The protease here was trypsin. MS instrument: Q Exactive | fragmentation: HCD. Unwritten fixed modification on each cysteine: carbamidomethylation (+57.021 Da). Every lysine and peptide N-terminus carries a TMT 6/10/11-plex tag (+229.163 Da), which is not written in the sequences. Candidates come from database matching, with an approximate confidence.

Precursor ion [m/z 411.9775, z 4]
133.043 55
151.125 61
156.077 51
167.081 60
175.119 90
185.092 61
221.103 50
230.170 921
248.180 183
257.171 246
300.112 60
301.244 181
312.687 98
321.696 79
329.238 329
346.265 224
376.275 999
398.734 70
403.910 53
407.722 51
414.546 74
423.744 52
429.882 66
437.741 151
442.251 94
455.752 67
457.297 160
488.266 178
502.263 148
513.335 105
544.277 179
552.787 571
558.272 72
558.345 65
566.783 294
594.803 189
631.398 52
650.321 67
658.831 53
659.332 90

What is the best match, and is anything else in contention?
VQTCREEHK, very high, 99%

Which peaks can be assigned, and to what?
{"133.043": "imm(C(cam))", "230.170": "whole tag", "257.171": "y2++", "301.244": "a1", "312.687": "y3-H2O++", "329.238": "b1", "376.275": "y1", "407.722": "precursor-NH3++++", "437.741": "b5++", "455.752": "y5-NH3++", "457.297": "b2", "502.263": "b6++", "513.335": "y2", "544.277": "y6++", "558.272": "b7-NH3++", "558.345": "b3", "566.783": "b7++", "594.803": "y7++", "650.321": "y8-NH3++", "658.831": "y8++"}

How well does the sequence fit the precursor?
That is an error of -0.6 ppm, since the calculated m/z is 411.9778.

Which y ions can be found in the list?
y1, y2, y6, y7 and y8.

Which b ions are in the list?
b1, b2, b3, b5, b6 and b7.